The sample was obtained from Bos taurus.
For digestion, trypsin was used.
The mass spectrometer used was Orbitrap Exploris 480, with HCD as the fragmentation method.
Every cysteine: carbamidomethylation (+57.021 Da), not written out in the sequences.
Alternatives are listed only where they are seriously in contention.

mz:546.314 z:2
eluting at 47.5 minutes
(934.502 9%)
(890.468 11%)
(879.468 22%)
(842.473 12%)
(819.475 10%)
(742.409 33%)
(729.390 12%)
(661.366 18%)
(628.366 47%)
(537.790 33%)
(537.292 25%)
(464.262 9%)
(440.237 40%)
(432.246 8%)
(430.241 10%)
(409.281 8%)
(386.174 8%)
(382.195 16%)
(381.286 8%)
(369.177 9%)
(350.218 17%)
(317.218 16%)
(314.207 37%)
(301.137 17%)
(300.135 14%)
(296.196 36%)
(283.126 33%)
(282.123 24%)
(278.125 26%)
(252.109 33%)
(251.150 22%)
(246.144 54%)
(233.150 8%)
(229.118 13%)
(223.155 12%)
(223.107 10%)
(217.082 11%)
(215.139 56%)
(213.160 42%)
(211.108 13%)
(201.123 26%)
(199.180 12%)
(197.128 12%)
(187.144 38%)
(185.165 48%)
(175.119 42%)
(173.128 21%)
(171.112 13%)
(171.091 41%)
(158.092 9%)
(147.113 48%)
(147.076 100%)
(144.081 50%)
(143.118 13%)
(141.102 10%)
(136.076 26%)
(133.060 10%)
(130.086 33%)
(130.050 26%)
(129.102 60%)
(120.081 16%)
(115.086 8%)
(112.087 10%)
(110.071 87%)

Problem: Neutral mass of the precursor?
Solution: 1090.613 Da, calculated as (m/z − 1.00728) × 2.

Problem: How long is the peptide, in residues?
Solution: Peptide length = 10 residues.

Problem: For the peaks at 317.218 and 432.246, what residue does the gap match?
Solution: The observed gap, 115.028, agrees with the residue mass of aspartate (D), 115.027.

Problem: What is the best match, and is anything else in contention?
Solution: VIHNPVDGIK
Reliability: confident, 99%

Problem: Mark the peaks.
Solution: Imm-H = 110.071; y1-H2O = 129.102; y1 = 147.113; a2 = 185.165; y6 = 628.366; b2 = 213.160; y8²⁺ = 440.237; y1-NH3 = 130.086; y7 = 742.409; y8 = 879.468; b3 = 350.218; y3 = 317.218; b4 = 464.262; int(PVDG) = 369.177; y4 = 432.246